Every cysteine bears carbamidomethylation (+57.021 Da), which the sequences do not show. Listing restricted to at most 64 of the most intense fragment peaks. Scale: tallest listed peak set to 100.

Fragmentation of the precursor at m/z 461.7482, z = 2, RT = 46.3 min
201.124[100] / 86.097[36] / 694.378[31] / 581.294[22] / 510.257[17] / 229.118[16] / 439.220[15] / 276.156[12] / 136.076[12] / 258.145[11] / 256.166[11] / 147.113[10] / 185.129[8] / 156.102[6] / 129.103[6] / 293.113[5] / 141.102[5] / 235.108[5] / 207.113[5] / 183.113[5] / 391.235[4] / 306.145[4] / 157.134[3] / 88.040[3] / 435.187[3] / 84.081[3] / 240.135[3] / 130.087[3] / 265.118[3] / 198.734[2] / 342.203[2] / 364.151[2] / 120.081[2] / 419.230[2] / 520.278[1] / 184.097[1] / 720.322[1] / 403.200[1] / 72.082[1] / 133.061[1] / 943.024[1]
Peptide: DILAAYEK (99%)
Modified residues: none | Molecular formula: C42H67N9O14 | Share of listed intensity explained: 91% | Cleavages seen: 6 of 7 | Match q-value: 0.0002 | From protein: Putative septation protein SpoVG (spoVG, A0A0B7GSD7)
Marked peaks: 84.081 -> imm K-NH3, 86.097 -> imm L/I, 88.040 -> a1+, 129.103 -> y1-H2O+, 130.087 -> y1-NH3+, 136.076 -> imm Y, 147.113 -> y1+, 157.134 -> internal-LA-CO, 185.129 -> internal-LA, 201.124 -> a2+, 207.113 -> internal-AY-CO, 229.118 -> b2+, 235.108 -> internal-AY, 256.166 -> internal-LAA, 258.145 -> y2-H2O+, 265.118 -> internal-YE-CO, 276.156 -> y2+, 293.113 -> internal-YE, 306.145 -> internal-AAY, 342.203 -> b3+, 364.151 -> internal-AYE, 419.230 -> internal-LAAY, 435.187 -> internal-AAYE, 439.220 -> y3+, 510.257 -> y4+, 581.294 -> y5+, 694.378 -> y6+

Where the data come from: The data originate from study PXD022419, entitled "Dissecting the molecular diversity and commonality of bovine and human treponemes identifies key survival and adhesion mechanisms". Experimental condition: organism: Treponema phagedenis; material: cell pellet. The protein sample was treated with trypsin for digestion. Data were collected on Q Exactive.